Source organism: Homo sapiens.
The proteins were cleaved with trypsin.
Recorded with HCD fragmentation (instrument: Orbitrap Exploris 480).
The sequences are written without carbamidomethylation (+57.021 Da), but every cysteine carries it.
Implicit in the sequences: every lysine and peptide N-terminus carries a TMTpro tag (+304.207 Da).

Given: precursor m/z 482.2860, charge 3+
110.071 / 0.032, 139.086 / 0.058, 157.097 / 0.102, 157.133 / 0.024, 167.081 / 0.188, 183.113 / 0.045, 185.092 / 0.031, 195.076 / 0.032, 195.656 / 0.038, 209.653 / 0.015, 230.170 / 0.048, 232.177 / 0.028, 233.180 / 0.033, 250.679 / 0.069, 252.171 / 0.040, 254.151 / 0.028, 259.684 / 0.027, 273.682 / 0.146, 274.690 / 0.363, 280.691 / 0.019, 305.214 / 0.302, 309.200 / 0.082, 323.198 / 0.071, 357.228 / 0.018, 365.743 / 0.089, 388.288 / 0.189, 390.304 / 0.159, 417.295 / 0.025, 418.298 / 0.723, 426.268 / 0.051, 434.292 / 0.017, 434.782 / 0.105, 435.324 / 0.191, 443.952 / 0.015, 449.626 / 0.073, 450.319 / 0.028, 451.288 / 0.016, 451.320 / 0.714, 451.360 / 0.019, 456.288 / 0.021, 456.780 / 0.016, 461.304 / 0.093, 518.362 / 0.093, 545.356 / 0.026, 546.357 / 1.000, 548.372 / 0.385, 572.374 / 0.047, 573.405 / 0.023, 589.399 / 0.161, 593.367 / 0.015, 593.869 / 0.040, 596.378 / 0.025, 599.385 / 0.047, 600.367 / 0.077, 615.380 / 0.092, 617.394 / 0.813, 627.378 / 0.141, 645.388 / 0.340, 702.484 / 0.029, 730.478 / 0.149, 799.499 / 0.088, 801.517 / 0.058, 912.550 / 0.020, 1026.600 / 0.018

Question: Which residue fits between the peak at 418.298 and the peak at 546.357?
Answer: The interval measures 128.059 and matches glutamine (Q), residue mass 128.059.

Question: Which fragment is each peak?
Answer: {"451.32": "y(1) +K", "548.37": "y(2) +P", "274.69": "y(2) 2+", "418.30": "b(1) +L", "546.36": "b(2) +Q", "617.39": "b(3) +A", "730.48": "b(4) +I", "434.29": "y(1)-NH3", "309.20": "y(3)-H3PO4 2+", "365.74": "y(4)-H3PO4 2+", "801.52": "y(5)-H3PO4", "599.39": "b(3)-H2O", "600.37": "b(3)-NH3", "799.50": "b(5)-H3PO4", "390.30": "a(1)", "518.36": "a(2)", "589.40": "a(3)", "702.48": "a(4)", "449.63": "precursor-H3PO4 3+", "305.21": "cleaved tag"}

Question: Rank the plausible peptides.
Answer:
1. LQAIS(ph)PK, 95%
2. LQALS(ph)PK, 5%
These differ only by I and L, which have the same mass.

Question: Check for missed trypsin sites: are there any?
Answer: No missed sites.

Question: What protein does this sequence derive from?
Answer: Choline-phosphate cytidylyltransferase A (PCYT1A, P49585), residues 311 to 317 (shared; other genes: 1).

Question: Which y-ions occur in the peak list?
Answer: y1 and y2.